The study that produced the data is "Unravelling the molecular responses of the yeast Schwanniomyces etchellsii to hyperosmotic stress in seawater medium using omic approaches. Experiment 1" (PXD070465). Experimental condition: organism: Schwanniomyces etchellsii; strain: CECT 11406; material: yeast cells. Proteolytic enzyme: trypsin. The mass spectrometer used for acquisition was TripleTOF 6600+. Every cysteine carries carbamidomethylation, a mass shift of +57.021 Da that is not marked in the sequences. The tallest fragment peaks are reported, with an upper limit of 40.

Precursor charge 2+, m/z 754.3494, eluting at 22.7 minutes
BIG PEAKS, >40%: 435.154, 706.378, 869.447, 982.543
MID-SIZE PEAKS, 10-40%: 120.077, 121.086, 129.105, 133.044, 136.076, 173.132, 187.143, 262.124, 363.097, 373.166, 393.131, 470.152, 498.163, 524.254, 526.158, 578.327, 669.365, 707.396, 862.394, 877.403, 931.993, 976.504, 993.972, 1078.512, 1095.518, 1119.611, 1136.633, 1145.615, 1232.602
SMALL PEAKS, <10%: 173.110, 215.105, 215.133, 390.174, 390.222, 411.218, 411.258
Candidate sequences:
  DSCYIYQGNFIK (confidence 90%)
Modified residues: only the fixed ones | Molecular formula: C68H98N16O21S | Theoretical neutral mass: 1506.6813 Da | Matched intensity: 40% | Precursor neutral mass: 1506.684 Da
Interpreted peaks:
133.044  imm C(cam)
136.076  imm Y
363.097  b3
498.163  a4
526.158  b4
578.327  y5
706.378  y6
869.447  y7
982.543  y8
1145.615  y9